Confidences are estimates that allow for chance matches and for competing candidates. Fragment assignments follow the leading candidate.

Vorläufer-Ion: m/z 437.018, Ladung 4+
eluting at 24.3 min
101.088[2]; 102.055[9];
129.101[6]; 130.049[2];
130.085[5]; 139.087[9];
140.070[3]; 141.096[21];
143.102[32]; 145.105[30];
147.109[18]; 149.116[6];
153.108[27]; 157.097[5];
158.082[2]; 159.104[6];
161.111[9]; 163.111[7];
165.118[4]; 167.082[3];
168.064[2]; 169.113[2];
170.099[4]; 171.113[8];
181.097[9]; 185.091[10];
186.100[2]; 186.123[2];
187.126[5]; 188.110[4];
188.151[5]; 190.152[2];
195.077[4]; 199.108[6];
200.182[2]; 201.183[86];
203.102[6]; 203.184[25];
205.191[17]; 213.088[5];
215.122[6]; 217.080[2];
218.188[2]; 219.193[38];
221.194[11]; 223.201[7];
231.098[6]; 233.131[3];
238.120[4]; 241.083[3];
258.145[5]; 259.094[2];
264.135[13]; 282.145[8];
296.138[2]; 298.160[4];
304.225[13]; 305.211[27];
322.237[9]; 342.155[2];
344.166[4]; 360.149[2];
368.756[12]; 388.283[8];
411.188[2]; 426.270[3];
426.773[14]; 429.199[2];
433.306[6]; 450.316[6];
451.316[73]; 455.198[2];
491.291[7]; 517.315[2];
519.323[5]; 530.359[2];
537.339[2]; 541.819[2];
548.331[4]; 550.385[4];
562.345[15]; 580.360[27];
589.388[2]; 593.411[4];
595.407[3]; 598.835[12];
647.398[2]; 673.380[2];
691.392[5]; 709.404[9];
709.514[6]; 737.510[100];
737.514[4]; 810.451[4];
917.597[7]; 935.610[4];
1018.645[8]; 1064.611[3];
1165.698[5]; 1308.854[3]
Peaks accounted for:
y1+	451.316
cleaved tag	305.211
y2+	580.360
y2-H2O+	562.345
y3+	709.404
E immonium	102.055
b4-H2O+	1018.645
b3-H2O+	917.597
y1-H2O+	433.306
a1+	709.514
y3-H2O+	691.392
b5+	1165.698
b1+	737.514
y4+	810.451
b3+	935.610
Putative IDs:
1) (itraq8)-K(itraq8)PTTEEK(itraq8) (99%)
Intensity explained: 22%
Bond coverage: 5 of 6
Protein match: Large ribosomal subunit protein uL4 (RPL4, P36578)
Location: 417-423
Measured neutral mass: 1744.043 Da
Residues whose order the peaks leave open: P2-T3

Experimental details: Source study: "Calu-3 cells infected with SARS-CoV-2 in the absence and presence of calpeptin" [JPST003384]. The material is from Homo sapiens. Recorded for this sample: strain: Calu-3; material: cells. Peptides were produced with trypsin as the protease. Instrument | TripleTOF 5600.